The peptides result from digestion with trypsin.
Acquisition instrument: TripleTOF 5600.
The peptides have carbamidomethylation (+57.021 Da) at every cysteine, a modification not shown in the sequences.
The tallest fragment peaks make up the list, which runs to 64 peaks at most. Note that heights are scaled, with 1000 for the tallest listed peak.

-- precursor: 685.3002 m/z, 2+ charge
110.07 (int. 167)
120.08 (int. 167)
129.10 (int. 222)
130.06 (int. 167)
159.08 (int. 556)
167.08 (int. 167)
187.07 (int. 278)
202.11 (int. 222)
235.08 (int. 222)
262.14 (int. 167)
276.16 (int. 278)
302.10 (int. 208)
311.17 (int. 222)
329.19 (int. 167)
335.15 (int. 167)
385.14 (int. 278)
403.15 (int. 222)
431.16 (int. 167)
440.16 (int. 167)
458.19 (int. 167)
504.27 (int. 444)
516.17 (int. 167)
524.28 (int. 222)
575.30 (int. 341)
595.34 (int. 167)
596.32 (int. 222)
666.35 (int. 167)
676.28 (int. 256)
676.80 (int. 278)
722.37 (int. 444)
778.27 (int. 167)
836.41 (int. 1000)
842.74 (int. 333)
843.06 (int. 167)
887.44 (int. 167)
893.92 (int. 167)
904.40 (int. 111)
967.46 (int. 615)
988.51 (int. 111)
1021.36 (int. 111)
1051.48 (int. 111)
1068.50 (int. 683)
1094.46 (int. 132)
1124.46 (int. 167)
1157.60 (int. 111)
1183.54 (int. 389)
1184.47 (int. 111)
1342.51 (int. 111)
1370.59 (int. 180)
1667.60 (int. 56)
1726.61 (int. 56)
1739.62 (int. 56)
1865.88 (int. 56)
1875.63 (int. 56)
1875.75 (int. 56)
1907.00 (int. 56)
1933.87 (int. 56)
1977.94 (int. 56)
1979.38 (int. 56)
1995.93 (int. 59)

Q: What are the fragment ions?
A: {"120.08": "Imm-F", "159.08": "a2", "187.07": "b2", "276.16": "y2", "302.10": "b3", "385.14": "b4-H2O", "403.15": "b4", "504.27": "y4", "516.17": "b5-H2O", "575.30": "y5", "676.80": "p-NH3²⁺", "722.37": "y6", "778.27": "b7-NH3", "836.41": "y7", "967.46": "y8", "1051.48": "y9-NH3", "1068.50": "y9", "1094.46": "b10", "1183.54": "y10"}

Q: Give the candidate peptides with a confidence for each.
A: DADTMNFADIEK
Posterior probability: 99%
Also possible: none in contention

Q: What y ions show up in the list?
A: y2, y4, y5, y6, y7, y8, y9 and y10.

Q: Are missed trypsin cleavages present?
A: Zero.

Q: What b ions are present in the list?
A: b2, b3, b4 and b10.

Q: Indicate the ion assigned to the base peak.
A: mz=836.41; ion=y7; description=the last 7 residues (NFADIEK), charge 1+